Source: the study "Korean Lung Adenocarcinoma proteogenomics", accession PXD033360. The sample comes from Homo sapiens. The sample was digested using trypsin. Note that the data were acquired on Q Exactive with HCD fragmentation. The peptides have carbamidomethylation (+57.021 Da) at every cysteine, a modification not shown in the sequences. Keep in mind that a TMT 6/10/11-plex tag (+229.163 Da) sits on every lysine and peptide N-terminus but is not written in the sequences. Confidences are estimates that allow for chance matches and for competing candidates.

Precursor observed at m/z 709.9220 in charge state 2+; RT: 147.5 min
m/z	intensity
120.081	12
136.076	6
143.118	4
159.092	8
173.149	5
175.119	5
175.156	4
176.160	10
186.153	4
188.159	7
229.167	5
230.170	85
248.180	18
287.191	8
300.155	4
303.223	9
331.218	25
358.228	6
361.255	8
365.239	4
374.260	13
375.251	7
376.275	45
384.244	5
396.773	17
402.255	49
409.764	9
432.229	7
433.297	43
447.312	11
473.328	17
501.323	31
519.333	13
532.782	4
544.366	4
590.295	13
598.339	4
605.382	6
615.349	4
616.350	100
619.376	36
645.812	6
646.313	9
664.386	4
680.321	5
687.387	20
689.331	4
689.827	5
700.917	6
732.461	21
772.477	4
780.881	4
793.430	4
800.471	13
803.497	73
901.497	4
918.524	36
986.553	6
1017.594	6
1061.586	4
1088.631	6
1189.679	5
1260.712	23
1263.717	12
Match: TAVN(deam)ALWGK (prob. 99%)
Elemental formula: C60[13C]8H109N13[15N]2O17
Calculated mass: 1417.8335 Da
Mass error: -2.9 ppm
Bond coverage: 8 of 8
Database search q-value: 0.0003
Protein's organism: Homo sapiens
Precursor neutral mass: 1417.829 Da
Residues the ladder does not order: none
Assigned peaks: {"b4": 616.350, "cleaved tag": 230.170, "y5": 803.497, "b2": 402.255, "y1": 376.275, "y2": 433.297, "y6": 918.524, "y3": 619.376, "b3": 501.323, "b1": 331.218, "y4": 732.461, "b5": 687.387, "a3": 473.328, "b6": 800.471, "a2": 374.260, "a1": 303.223, "imm. W": 159.092, "y7": 1017.594, "y8": 1088.631, "p-H2O++": 700.917, "b7": 986.553, "b2-H2O": 384.244, "internal N(deam)AL": 300.155, "b4-H2O": 598.339, "y6-NH3": 901.497, "a6": 772.477}